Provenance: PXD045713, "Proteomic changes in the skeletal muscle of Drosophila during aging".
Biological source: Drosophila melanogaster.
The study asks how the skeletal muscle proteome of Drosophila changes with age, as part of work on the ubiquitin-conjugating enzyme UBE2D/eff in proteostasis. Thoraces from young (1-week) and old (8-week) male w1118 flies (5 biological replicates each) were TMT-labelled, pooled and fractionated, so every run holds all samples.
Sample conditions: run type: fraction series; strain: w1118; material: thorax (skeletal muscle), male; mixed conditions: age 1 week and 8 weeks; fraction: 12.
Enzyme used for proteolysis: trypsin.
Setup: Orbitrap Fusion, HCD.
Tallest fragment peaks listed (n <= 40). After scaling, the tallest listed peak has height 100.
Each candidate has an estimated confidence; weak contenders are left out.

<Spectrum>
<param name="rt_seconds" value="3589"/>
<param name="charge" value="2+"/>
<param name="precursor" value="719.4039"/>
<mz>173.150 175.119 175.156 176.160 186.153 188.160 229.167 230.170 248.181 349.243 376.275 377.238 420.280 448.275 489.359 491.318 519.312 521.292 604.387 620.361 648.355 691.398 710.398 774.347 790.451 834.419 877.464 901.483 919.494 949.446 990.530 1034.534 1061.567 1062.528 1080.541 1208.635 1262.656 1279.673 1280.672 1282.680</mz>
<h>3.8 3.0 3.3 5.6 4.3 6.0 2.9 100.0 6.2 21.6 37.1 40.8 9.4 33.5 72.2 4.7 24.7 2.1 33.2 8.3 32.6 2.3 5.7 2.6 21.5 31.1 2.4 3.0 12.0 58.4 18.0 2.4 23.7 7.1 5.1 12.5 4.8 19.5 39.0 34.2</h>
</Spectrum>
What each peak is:
y1	376.275
y2	489.359
y3	604.387
y5	790.451
y6	919.494
y7	990.530
y8	1061.567
b1	377.238
b2	448.275
b3	519.312
b4	648.355
b6	834.419
b7	949.446
b8	1062.528
y6-H2O	901.483
a1	349.243
a2	420.280
a3	491.318
a4	620.361
a8	1034.534
precursor-H2O 2+	710.398
cleaved tag	230.170
Best candidate: (tmt)-FAAEADDLK(tmt)
ID confidence: 0.99
Other contenders: nothing close
Mods: a TMT 6/10/11-plex tag on the N-terminus and a TMT 6/10/11-plex tag on K9; Elemental formula: C59[13C]8H106N12[15N]2O20; Theoretical neutral mass: 1436.7917 Da; Bond coverage: 7 of 8; Species: Drosophila melanogaster; Precursor neutral mass: 1436.793 Da; Order taken from the database: A5-D6